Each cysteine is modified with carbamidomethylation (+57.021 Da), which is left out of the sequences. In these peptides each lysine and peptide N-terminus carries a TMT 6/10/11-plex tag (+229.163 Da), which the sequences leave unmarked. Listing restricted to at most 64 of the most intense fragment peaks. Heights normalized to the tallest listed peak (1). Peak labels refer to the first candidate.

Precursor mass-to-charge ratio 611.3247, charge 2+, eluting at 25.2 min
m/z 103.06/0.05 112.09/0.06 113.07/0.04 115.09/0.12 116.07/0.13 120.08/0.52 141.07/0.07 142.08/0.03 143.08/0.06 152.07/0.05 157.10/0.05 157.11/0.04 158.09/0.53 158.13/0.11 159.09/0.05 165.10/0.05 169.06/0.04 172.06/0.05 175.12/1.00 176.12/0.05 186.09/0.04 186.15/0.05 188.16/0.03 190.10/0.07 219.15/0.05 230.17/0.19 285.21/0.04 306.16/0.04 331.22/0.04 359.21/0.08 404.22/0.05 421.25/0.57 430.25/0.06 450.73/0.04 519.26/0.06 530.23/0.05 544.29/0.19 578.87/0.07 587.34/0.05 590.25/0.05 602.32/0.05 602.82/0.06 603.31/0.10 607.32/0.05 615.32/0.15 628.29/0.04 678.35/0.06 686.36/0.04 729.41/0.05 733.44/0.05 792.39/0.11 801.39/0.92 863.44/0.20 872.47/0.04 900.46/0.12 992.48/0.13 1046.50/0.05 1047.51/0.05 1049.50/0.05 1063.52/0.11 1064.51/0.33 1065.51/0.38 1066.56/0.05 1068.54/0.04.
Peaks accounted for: [(175.12, "y1 +R"), (421.25, "y3 +VF"), (607.32, "y5 +AD"), (678.35, "y6 +A"), (792.39, "y7 +N"), (863.44, "y8 +A"), (359.21, "b1 +E"), (430.25, "b2 +A"), (544.29, "b3 +N"), (615.32, "b4 +A"), (686.36, "b5 +A"), (801.39, "b6 +D"), (900.46, "b7 +V"), (1047.51, "b8 +F"), (157.11, "y1-H2O"), (158.09, "y1-NH3"), (404.22, "y3-NH3"), (519.26, "y4-NH3"), (331.22, "a1"), (587.34, "a4"), (602.32, "prec-H2O 2+"), (602.82, "prec-NH3 2+"), (115.09, "int AA-CO"), (143.08, "int AA"), (112.09, "imm R-NH3"), (120.08, "imm F"), (230.17, "cleaved tag"), (159.09, "y1-NH3 13C"), (176.12, "y1 13C")]
Sequence: EANAADVFR
Confidence in the match: 99%
Chemical formula: C50[13C]4H85N14[15N]O17; Intensity explained: 68%; Cleavages seen: 8 of 8; Measured neutral mass: 1220.635 Da; Order not shown by the fragments: none

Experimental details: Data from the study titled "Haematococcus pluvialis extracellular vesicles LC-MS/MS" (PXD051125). Conditions of this sample: organism: Haematococcus pluvialis; material: extracellular vesicles from culture medium; treatment: high light (350 µmol/m2/s) and sodium acetate (45 mM) stress; extract: exosome protein extraction kit, tryptic peptides; method: TMT labelling, HPLC fractionation, LC-MS/MS. The proteins had been digested by trypsin.